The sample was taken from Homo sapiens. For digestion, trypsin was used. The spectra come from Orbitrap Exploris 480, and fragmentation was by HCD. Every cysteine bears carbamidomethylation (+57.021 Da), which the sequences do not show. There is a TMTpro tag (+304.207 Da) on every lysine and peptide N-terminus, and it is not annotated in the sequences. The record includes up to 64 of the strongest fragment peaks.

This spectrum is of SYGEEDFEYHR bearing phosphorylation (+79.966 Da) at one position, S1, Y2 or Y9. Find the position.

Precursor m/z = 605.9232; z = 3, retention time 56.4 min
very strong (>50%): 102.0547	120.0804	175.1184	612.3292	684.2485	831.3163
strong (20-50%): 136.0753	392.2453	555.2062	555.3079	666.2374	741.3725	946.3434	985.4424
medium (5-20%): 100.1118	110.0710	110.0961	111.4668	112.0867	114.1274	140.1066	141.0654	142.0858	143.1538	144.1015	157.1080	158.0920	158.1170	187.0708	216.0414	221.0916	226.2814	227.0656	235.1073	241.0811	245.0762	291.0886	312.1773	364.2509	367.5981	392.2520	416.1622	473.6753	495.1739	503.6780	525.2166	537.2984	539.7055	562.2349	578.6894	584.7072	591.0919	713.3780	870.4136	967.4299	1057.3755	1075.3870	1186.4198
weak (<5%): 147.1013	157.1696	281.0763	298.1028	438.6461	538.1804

What is seen for b3 at 612.3292, y4 at 684.2485 and y5 at 831.3163 fits Y9 and does not fit Y2. Compatible with b3 at 612.3292, y4 at 684.2485 and y5 at 831.3163: Y9. Not compatible: S1. Answer: Y9 (SYGEEDFEY[Phospho]HR).

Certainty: firm
Ion assignments: 102.0547 imm. E, 110.0710 imm. H, 112.0867 imm. R-17, 120.0804 imm. F, 136.0753 imm. Y, 157.1080 y1-18, 158.0920 y1-17, 175.1184 y1, 187.0708 GE internal, 216.0414 imm. Y(ph), 221.0916 YG internal, 227.0656 ED-18 internal, 245.0762 ED internal, 312.1773 y2, 364.2509 a1, 392.2453 b1, 416.1622 y5(2+), 473.6753 y6(2+), 537.2984 b2-18, 538.1804 y3-17, 555.2062 y3, 555.3079 b2, 612.3292 b3, 666.2374 y4-18, 684.2485 y4, 713.3780 a4, 741.3725 b4, 831.3163 y5, 870.4136 b5, 946.3434 y6, 967.4299 b6-18, 985.4424 b6, 1057.3755 y7-18, 1075.3870 y7, 1186.4198 y8-18